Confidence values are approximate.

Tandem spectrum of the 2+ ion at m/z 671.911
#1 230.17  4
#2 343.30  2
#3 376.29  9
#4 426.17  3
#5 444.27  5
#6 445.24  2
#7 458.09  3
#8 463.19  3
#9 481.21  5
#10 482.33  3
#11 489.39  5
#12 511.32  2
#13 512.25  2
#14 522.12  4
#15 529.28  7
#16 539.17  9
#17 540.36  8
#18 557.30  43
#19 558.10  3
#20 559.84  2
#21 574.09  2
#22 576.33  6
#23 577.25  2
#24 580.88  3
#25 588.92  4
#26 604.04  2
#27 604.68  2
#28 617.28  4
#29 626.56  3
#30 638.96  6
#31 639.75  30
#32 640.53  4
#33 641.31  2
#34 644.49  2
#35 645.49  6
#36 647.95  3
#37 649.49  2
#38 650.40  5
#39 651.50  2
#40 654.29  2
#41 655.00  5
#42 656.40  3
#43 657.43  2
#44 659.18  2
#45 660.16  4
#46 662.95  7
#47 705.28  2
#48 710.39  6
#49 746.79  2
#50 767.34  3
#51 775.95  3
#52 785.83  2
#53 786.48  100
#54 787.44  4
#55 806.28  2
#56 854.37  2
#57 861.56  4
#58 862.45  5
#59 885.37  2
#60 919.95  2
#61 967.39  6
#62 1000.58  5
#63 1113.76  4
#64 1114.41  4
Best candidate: TQIDVPLSLK[TMT6plex] (99%)
Elemental formula: C58[13C]4H108N13[15N]O18
Intensity explained: 53%
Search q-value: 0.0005
Organism: Mus musculus
Precursor neutral mass: 1341.807 Da
Residues whose order the peaks leave open: T1-Q2, D4-V5
Fragment annotation:
#1 230.17  4 b2
#2 343.30  2 b3
#3 376.29  9 y1
#4 426.17  3 ?
#5 444.27  5 ?
#6 445.24  2 ?
#7 458.09  3 ?
#8 463.19  3 ?
#9 481.21  5 ?
#10 482.33  3 ?
#11 489.39  5 y2
#12 511.32  2 ?
#13 512.25  2 ?
#14 522.12  4 ?
#15 529.28  7 a5
#16 539.17  9 b5-H2O
#17 540.36  8 ?
#18 557.30  43 b5
#19 558.10  3 b5 isotope
#20 559.84  2 ?
#21 574.09  2 ?
#22 576.33  6 y3
#23 577.25  2 y3 isotope
#24 580.88  3 ?
#25 588.92  4 ?
#26 604.04  2 ?
#27 604.68  2 ?
#28 617.28  4 ?
#29 626.56  3 ?
#30 638.96  6 ?
#31 639.75  30 ?
#32 640.53  4 ?
#33 641.31  2 ?
#34 644.49  2 ?
#35 645.49  6 ?
#36 647.95  3 ?
#37 649.49  2 ?
#38 650.40  5 ?
#39 651.50  2 ?
#40 654.29  2 b6
#41 655.00  5 ?
#42 656.40  3 ?
#43 657.43  2 ?
#44 659.18  2 ?
#45 660.16  4 ?
#46 662.95  7 ?
#47 705.28  2 ?
#48 710.39  6 ?
#49 746.79  2 ?
#50 767.34  3 b7
#51 775.95  3 ?
#52 785.83  2 ?
#53 786.48  100 y5
#54 787.44  4 y5 isotope
#55 806.28  2 ?
#56 854.37  2 b8
#57 861.56  4 ?
#58 862.45  5 ?
#59 885.37  2 ?
#60 919.95  2 ?
#61 967.39  6 ?
#62 1000.58  5 y7
#63 1113.76  4 y8
#64 1114.41  4 ?

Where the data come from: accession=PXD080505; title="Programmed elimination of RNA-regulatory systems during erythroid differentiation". The study covers Homo sapiens and Mus musculus. Sample conditions: material: sorted blood reticulocytes; method: TMT multiplexed, SPS-MS3 with FAIMS; fraction: BPRP fraction 04. Peptides were generated by digestion with trypsin. MS2 fragmentation method: CID. Fragments were measured at unit resolution, so match them within 0.5 m/z.